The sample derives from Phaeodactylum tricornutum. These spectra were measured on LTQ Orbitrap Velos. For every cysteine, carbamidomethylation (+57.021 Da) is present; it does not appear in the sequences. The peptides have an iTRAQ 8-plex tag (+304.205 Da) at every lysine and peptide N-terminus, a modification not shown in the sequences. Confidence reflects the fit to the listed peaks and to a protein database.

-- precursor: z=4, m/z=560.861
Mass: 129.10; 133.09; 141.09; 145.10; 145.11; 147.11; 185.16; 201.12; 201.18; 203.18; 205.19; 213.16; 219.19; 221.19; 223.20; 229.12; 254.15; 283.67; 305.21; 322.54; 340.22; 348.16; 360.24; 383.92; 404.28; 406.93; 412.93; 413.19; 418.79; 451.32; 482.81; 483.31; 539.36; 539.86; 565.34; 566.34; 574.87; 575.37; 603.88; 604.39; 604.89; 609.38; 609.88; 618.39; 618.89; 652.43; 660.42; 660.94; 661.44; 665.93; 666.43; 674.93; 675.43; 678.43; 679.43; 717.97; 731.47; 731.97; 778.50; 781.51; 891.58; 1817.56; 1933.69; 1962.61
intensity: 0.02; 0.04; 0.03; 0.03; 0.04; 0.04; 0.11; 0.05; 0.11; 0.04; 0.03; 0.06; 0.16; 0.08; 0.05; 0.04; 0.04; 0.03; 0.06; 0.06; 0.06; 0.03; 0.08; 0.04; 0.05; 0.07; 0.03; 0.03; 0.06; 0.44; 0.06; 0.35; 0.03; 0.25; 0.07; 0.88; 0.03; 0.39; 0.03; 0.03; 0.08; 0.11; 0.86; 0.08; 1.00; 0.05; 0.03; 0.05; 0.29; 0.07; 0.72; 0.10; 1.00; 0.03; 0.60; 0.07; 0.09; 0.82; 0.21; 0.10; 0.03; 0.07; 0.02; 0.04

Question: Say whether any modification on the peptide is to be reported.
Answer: No, nothing to report.

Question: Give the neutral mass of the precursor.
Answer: The calculation (m/z − 1.00728) × 4 returns 2239.415 Da.

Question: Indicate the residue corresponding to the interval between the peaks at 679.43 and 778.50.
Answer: Delta = 99.07; match: valine (V) (residue mass 99.07).

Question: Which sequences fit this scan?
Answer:
- VKEIASLLVLDK	99%

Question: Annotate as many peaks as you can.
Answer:
ion	m/z
b7^2+	675.43
b6^2+	618.89
y2	566.34
b6-18^2+	609.88
b8^2+	731.97
b7-18^2+	666.43
y3	679.43
y1	451.32
b5^2+	575.37
b3^2+	483.31
b4^2+	539.86
y4	778.50
int LV-28	185.16
b9^2+	781.51
int LV	213.16
b2^2+	418.79
whole tag	305.21
y3^2+	340.22
b1	404.28
int SL	201.12
int LD	229.12
y5	891.58
y2^2+	283.67

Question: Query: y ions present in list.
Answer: y1, y2, y3, y4 and y5.

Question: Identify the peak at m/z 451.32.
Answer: Ion: y1. m/z: 451.32. Corresponds to the last residue (K), charge 1+.

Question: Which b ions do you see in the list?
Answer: b1, b2, b3, b4, b5, b6, b7, b8 and b9.